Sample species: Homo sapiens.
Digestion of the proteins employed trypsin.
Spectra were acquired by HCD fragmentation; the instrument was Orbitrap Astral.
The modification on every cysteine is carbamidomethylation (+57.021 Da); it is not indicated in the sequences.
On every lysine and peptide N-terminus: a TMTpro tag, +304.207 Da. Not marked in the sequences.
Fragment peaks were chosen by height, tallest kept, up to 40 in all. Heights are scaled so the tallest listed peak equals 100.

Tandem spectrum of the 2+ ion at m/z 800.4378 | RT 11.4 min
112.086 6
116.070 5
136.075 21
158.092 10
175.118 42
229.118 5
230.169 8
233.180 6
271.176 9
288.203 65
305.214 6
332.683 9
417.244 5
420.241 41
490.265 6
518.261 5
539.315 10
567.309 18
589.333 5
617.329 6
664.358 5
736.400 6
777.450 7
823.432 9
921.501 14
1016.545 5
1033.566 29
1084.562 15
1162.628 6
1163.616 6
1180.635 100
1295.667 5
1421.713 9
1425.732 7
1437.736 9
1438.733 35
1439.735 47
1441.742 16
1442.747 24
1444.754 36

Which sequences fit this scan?
DFPLSGYVELR
Reliability: 99%

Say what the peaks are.
175.12  y1 +R
288.20  y2 +L
417.24  y3 +E
736.40  y6 +GYV
823.43  y7 +S
1033.57  y9 +PL
1180.64  y10 +F
420.24  b1 +D
567.31  b2 +F
664.36  b3 +P
777.45  b4 +L
921.50  b6 +SG
1084.56  b7 +Y
158.09  y1-NH3
271.18  y2-NH3
1016.55  y9-NH3
1162.63  y10-H2O
1163.62  y10-NH3
539.32  a2
229.12  int VE
518.26  int PLSGY
617.33  int PLSGYV
112.09  immonium R-NH3
136.08  immonium Y
305.21  whole tag

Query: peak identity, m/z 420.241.
Peak m/z 420.241 -> b1: the first residue (D), charge 1+.

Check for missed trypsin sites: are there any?
No, none.